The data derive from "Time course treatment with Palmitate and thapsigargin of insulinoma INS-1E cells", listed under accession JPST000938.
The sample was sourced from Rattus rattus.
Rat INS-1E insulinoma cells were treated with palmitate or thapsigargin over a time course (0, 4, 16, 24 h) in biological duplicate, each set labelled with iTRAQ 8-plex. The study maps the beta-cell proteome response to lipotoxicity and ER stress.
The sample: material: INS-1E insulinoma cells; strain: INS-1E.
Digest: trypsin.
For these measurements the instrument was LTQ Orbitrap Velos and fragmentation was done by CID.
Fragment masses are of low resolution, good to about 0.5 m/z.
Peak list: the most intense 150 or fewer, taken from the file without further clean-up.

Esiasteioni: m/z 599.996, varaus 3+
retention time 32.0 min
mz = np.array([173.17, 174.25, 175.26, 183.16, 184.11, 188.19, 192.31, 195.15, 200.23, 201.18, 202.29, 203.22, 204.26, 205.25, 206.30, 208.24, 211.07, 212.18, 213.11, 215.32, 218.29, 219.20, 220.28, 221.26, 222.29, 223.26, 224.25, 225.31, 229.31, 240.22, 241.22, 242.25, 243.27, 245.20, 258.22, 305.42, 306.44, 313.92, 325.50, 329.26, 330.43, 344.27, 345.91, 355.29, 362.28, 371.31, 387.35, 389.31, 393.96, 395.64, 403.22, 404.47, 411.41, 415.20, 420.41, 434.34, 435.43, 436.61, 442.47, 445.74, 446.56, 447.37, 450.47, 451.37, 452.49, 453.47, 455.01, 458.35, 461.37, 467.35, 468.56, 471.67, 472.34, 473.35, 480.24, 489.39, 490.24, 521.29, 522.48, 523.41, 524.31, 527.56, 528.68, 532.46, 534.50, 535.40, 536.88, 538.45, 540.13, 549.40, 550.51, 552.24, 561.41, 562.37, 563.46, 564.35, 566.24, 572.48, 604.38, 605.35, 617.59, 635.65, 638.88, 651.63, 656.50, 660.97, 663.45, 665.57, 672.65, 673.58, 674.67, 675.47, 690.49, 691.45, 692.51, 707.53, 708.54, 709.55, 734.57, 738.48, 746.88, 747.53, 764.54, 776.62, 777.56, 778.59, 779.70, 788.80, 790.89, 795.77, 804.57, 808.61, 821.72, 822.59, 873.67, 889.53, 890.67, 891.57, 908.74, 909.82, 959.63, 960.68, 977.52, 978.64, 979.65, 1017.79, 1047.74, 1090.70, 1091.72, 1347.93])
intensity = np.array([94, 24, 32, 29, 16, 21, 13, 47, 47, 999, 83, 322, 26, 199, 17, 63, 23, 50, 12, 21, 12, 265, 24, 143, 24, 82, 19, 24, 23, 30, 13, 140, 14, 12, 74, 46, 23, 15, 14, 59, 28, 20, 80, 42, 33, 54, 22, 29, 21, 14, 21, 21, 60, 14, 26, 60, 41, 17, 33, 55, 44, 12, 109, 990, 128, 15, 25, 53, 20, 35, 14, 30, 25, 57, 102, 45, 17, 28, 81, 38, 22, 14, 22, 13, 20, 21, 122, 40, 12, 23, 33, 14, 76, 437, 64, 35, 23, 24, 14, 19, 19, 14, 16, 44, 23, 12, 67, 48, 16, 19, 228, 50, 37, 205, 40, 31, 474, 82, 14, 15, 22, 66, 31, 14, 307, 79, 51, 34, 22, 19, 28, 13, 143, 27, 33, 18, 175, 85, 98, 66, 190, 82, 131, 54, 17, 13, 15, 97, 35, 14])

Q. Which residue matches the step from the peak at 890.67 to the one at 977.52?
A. The gap amounts to 86.85; the matching residue is serine (S) at residue mass 87.03.

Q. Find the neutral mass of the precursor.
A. Mass (neutral) 1796.966 Da, computed as (m/z − 1.00728) × 3.

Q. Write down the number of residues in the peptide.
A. Residue count: 10.

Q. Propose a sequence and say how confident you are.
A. (+304.21)-EDNNLSLQEK(+304.21)
Estimated probability: 0.99

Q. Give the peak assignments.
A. 451.37 y1; 708.54 y3; 777.56 b4; 674.67 b9^2; 691.45 y3-NH3; 959.63 b6-H2O; 890.67 b5; 821.72 y4; 977.52 b6; 452.49 y1 M+1; 536.88 b7-H2O^2; 480.24 b6-H2O^2; 908.74 y5; 1090.70 b7; 891.57 b5 M+1; 960.68 b6-H2O M+1; 709.55 y3 M+1; 778.59 b4 M+1; 663.45 b3; 909.82 y5 M+1; 978.64 b6 M+1; 692.51 y3-NH3 M+1; 1091.72 b7 M+1; 822.59 y4 M+1; 455.01 y5^2; 549.40 b2